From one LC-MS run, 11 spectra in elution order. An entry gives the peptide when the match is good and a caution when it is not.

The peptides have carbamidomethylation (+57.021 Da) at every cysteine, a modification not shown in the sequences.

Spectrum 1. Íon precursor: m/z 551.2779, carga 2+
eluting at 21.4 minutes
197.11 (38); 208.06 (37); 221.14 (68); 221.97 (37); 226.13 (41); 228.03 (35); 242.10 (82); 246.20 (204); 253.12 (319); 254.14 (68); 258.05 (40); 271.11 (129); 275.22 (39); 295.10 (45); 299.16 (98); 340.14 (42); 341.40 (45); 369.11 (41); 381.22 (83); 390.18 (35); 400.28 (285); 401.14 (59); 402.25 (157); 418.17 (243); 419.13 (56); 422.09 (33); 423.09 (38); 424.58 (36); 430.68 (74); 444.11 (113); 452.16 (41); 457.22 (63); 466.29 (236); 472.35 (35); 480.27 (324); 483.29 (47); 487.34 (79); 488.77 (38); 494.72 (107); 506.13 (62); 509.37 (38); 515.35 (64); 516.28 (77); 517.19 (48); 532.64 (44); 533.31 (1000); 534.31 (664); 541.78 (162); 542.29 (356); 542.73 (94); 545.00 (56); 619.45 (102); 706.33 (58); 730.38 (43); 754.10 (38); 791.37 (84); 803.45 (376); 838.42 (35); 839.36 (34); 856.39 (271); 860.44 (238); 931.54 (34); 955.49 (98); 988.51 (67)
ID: LGAGPSGSNDVK
Match confidence: 98%
Mods: none; Precursor mass error: -4.5 ppm; Source protein: Protein kinase domain-containing protein (AB1Y20_020450, A0AB34JXE1)
Annotated peaks: 803.45: y8, 542.29: prec-H2O²⁺, 856.39: b10, 860.44: y9, 466.29: y10²⁺ or b6-NH3, 246.20: y2, 402.25: y8²⁺, 271.11: a4, 494.72: y11²⁺, 619.45: y6, 955.49: b11, 299.16: b4, 242.10: b3, 430.68: y9²⁺, 988.51: y11, 706.33: y7, 483.29: b6, 838.42: b10-H2O, 931.54: y10

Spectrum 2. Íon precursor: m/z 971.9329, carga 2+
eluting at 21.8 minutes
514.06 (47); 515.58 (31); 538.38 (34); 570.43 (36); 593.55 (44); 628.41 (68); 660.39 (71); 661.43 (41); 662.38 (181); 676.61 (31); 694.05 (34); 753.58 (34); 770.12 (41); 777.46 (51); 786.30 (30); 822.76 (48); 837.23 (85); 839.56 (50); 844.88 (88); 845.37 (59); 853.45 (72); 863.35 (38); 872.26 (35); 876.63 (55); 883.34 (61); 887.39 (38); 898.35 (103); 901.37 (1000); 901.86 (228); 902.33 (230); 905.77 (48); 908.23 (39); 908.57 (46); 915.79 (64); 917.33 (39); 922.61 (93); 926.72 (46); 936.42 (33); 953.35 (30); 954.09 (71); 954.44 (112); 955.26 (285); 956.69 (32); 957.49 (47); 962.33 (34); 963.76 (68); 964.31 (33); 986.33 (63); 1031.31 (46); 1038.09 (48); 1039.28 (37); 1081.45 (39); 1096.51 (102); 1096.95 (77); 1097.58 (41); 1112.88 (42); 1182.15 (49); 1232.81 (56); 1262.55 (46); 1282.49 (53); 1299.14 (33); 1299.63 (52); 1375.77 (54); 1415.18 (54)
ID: not identified

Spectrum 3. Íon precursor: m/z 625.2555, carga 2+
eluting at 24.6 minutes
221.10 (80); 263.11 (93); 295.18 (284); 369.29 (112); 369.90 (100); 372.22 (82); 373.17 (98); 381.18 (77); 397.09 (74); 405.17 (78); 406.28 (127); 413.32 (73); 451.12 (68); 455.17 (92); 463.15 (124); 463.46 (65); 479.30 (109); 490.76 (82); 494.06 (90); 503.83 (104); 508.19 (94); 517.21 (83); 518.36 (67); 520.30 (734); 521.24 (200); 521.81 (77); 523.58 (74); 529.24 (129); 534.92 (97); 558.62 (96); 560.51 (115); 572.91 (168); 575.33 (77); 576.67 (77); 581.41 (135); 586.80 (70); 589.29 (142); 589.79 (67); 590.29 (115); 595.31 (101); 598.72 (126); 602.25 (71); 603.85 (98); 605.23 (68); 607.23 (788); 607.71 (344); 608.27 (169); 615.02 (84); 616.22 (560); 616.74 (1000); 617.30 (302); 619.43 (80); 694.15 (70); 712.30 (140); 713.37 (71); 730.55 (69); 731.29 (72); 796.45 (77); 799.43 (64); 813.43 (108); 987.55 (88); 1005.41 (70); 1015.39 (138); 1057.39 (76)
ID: none found

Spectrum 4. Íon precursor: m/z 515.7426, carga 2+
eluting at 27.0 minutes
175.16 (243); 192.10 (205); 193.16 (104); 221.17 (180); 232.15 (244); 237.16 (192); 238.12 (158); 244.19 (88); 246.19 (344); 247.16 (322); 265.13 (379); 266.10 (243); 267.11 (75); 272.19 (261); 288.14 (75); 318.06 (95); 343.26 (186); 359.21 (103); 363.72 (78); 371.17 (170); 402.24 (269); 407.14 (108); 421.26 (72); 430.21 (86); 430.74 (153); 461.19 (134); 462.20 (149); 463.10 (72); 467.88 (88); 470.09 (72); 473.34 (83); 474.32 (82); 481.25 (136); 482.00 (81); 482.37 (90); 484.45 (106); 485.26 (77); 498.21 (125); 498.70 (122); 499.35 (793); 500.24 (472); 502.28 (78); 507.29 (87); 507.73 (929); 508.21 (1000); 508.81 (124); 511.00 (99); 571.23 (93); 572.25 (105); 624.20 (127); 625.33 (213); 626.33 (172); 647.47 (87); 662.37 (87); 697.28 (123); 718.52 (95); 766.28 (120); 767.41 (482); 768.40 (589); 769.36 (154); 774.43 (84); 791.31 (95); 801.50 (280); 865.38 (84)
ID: no reliable match

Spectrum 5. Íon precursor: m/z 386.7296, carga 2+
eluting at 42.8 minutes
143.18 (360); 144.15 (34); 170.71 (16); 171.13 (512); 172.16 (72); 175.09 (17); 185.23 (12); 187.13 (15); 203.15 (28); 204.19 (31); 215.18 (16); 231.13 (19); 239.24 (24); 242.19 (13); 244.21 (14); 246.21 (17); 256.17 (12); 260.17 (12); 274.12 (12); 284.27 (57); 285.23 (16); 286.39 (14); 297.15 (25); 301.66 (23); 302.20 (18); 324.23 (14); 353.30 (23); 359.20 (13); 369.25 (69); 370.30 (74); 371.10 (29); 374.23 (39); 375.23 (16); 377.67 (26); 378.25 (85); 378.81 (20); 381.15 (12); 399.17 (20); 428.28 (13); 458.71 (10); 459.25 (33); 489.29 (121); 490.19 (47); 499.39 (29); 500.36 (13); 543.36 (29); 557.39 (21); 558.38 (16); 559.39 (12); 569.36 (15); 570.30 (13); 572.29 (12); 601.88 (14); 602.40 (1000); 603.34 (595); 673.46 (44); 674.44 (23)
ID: VALDNLK
Match confidence: 55%
Other contenders: AVIDGIGK - 15%
More than one sequence is compatible with the scan.
Annotated peaks, taking the likeliest candidate: 602.40: y5, 171.13: b2, 143.18: a2, 489.29: y4, 284.27: b3, 490.19: y4 13C, 673.46: y6, 374.23: y3, 301.66: y5²⁺, 674.44: y6 13C

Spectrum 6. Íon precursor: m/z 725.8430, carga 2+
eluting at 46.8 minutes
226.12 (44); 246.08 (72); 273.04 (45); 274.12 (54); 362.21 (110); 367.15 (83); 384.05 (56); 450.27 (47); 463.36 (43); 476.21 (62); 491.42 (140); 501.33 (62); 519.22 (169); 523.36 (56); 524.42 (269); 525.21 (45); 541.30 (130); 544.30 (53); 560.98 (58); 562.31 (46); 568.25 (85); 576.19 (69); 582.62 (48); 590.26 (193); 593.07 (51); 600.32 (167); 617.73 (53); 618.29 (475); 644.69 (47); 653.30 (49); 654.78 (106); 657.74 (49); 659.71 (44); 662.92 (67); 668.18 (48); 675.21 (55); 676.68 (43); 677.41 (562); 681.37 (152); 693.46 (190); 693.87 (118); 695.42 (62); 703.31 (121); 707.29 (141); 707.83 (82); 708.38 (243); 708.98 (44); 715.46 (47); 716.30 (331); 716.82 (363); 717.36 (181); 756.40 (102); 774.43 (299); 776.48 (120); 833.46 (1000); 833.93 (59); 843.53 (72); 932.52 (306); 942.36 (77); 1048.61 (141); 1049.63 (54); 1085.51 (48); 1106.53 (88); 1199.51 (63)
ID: DATKM(+15.99)NGVVEEGGK
Match confidence: 75%
Annotated peaks: 833.46: b8, 677.41: b6, 618.29: y6, 716.82: prec-H2O²⁺, 932.52: b9, 774.43: y8, 519.22: y5, 600.32: y6-H2O, 756.40: y8-H2O, 501.33: y5-H2O

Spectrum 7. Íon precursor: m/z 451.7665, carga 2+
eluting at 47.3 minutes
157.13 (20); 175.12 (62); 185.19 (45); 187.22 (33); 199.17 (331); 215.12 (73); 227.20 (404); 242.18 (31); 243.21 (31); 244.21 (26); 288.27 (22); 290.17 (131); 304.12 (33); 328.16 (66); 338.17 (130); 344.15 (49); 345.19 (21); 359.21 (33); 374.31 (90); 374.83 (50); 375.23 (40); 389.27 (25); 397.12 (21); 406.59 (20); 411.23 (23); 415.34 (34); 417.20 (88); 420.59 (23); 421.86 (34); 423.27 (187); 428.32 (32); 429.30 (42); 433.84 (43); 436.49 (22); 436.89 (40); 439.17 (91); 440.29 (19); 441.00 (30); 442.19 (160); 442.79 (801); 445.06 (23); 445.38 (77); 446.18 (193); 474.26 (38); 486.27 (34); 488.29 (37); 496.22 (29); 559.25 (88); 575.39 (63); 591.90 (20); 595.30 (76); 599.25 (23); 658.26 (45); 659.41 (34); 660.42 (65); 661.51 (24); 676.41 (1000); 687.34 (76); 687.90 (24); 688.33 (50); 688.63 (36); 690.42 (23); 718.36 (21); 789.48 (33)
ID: IITSALER
Match confidence: 95%
Mods: none; Precursor mass error: -5.4 ppm; Source protein: Delta-1-pyrroline-5-carboxylate synthase (AB1Y20_023547, A0AB34JH16)
Annotated peaks: 676.41: y6, 442.79: prec-H2O²⁺, 227.20: b2, 199.17: a2, 417.20: y3, 328.16: b3, 575.39: y5, 175.12: y1, 488.29: y4, 415.34: b4, 486.27: b5, 304.12: y2, 789.48: y7, 157.13: y1-H2O

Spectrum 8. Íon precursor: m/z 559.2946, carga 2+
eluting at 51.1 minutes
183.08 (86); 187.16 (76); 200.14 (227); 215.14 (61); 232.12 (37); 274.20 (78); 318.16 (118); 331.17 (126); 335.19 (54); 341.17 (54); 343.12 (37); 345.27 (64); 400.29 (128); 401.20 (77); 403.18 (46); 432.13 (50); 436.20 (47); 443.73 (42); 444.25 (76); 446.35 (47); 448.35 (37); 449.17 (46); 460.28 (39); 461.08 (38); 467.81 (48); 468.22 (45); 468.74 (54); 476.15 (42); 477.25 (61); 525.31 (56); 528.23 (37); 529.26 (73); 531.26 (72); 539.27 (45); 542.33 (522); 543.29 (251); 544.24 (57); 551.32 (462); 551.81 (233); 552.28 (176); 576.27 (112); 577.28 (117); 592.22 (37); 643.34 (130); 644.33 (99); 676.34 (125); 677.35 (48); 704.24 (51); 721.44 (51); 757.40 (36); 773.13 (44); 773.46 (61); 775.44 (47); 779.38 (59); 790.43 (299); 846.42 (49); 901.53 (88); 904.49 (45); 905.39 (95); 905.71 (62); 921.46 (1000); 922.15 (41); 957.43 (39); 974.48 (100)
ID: not identified

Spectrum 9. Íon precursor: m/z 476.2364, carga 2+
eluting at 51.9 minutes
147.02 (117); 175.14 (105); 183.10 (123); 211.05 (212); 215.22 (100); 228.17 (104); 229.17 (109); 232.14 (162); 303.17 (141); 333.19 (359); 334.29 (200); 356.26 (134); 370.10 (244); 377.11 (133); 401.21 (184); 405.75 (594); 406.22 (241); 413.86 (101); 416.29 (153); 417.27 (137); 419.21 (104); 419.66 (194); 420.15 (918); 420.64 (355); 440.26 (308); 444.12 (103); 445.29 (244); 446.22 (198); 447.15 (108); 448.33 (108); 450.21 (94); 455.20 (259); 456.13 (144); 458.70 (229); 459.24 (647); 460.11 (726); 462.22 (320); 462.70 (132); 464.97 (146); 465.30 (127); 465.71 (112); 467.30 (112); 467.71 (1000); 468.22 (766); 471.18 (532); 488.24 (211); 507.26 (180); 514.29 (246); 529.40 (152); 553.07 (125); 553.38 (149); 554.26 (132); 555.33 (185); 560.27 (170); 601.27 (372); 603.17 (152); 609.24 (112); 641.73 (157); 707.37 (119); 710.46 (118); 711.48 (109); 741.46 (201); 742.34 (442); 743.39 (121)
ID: no reliable match

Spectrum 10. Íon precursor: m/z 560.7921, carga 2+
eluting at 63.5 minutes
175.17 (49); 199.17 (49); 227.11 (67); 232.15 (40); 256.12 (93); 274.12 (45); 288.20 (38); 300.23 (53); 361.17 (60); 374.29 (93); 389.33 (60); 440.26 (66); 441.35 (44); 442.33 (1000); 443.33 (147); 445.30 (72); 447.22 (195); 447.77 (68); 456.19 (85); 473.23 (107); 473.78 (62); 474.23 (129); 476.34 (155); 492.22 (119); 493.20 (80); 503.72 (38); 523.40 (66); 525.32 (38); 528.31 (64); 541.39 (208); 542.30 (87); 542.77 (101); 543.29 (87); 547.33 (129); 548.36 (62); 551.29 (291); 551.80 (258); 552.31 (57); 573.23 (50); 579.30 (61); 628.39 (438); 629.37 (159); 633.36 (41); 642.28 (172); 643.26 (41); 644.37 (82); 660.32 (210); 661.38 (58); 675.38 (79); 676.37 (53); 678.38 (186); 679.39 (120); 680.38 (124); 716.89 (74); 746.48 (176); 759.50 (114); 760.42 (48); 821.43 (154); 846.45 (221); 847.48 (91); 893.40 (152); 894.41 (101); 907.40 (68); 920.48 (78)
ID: unidentified

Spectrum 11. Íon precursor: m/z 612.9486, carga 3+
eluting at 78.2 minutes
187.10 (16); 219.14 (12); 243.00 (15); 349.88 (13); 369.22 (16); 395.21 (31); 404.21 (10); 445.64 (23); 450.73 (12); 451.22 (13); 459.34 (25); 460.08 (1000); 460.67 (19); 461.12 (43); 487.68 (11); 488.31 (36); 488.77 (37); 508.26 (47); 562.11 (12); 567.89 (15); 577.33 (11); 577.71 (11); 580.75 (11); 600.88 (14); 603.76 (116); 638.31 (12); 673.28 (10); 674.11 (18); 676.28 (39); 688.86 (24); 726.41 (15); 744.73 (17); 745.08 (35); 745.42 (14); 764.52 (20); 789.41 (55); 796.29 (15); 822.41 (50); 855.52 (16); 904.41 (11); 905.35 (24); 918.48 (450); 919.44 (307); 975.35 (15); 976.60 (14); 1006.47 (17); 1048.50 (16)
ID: no reliable match

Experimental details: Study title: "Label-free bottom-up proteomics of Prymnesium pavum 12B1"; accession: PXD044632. organism=Prymnesium parvum. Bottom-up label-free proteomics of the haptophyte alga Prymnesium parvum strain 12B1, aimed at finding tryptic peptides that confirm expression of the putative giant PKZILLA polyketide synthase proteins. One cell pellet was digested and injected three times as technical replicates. Sample details: strain: 12B1; material: lyophilized cell pellet; extract: tryptic peptides (urea/SDS lysate). Digested with trypsin. Fragmentation was carried out by CID, with Orbitrap Fusion as the instrument. Fragment tolerance: 0.5 m/z.